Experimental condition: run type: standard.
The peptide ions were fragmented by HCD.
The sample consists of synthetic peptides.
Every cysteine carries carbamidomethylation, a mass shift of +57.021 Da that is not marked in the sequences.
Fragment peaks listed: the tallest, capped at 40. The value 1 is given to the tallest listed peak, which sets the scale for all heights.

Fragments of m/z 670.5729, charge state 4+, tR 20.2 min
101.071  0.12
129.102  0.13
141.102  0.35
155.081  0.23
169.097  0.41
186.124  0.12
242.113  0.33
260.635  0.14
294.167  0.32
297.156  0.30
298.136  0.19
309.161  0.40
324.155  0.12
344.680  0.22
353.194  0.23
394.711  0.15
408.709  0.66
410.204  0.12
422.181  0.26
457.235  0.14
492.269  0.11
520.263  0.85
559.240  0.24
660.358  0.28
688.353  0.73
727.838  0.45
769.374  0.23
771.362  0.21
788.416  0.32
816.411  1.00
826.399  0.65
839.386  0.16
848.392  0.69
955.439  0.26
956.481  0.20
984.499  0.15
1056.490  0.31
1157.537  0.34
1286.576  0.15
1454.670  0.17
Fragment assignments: 422.18 (y3), 559.24 (y4), 769.37 (y6), 826.40 (y7), 955.44 (y8), 1056.49 (y9), 1157.54 (y10), 1286.58 (y11), 1454.67 (y13), 727.84 (y13++), 771.36 (y14++), 848.39 (y16++), 294.17 (b2), 520.26 (b4), 260.64 (b4++), 309.16 (b5++), 688.35 (b6), 344.68 (b6++), 816.41 (b7), 408.71 (b7++), 457.24 (b8++), 984.50 (b9), 839.39 (y16-H2O++), 492.27 (a4), 660.36 (a6), 788.42 (a7), 141.10 (int PA-CO), 155.08 (int PG), 169.10 (int PA), 242.11 (int PGS), 297.16 (int PAQ), 324.16 (int PEP), 410.20 (int PAPGS), 101.07 (imm(Q))
Peptide: RHPEPAQPAPGSPAETTEGPLHCSR, confident
Chemical formula: C112H175N37O38S
Theoretical neutral mass: 2678.2619 Da
Backbone bonds with an ion: 17 of 24
Measured neutral mass: 2678.262 Da